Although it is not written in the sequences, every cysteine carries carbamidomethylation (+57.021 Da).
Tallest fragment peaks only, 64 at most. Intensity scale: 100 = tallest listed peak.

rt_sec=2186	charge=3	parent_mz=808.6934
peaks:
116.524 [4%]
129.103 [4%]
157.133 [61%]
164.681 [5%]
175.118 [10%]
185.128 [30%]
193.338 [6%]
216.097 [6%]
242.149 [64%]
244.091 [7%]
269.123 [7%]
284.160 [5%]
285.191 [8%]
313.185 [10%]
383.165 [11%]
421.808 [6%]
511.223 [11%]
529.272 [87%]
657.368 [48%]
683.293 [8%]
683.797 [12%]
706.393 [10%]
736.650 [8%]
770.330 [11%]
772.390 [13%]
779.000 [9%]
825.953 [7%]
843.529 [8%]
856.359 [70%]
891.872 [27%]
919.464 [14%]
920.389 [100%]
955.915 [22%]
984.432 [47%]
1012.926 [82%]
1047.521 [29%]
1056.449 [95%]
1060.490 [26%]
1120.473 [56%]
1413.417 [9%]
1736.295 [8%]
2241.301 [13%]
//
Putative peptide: ALGASGGAGAGDDDFDQFDKPGAER
Chance of being right: 0.99
Modified residues: none
Share of listed intensity explained: 83%
Cleavages seen: 16 of 24
Source protein: RNA-binding protein 33 (RBM33, Q96EV2)
Location: 4-28
Taxon: Homo sapiens
Neutral mass: 2423.058 Da
Residues the ladder does not order: A1-L2, G11-D12, D13-D16, P21-E24
Peak assignments: 157.13 = a2; 175.12 = y1; 185.13 = b2; 216.10 = internal GAS; 242.15 = b3; 244.09 = internal DQ; 285.19 = a4; 313.19 = b4; 529.27 = y5; 657.37 = y6; 770.33 = y13++; 772.39 = y7; 856.36 = y15++; 891.87 = y16++; 919.46 = y8; 920.39 = y17++; 955.92 = y18++; 984.43 = y19++; 1012.93 = y20++; 1047.52 = y9; 1056.45 = y21++; 1120.47 = y23++

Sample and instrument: The material is from Homo sapiens. The experiment used HCD for fragmentation.